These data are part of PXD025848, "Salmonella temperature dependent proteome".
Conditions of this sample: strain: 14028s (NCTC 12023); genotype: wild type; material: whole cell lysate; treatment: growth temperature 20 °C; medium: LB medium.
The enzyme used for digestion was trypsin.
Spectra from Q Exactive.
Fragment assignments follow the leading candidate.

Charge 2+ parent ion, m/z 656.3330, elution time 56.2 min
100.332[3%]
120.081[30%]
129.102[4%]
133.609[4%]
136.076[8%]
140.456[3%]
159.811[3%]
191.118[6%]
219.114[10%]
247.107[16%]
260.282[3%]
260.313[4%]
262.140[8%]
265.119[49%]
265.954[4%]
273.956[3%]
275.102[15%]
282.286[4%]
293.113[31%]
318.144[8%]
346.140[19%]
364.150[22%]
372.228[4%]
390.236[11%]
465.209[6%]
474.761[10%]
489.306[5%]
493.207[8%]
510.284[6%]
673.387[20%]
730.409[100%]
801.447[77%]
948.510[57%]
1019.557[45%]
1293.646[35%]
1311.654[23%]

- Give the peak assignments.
  262.140: y2
390.236: y3
489.306: y4
673.387: y6
730.409: y7
801.447: y8
948.510: y9
474.761: y9^2
1019.557: y10
510.284: y10^2
293.113: b2
364.150: b3
129.102: y1-H2O
372.228: y3-H2O
275.102: b2-H2O
346.140: b3-H2O
493.207: b4-H2O
265.119: a2
1311.654: p
191.118: internal AF-CO
219.114: internal AF
120.081: imm F
136.076: imm Y

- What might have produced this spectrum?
  EYAFAGPSVKDK, 99%

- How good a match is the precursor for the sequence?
  +0.6 ppm, based on a calculated m/z of 656.3326.

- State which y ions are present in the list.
  y2, y3, y4, y6, y7, y8, y9 and y10.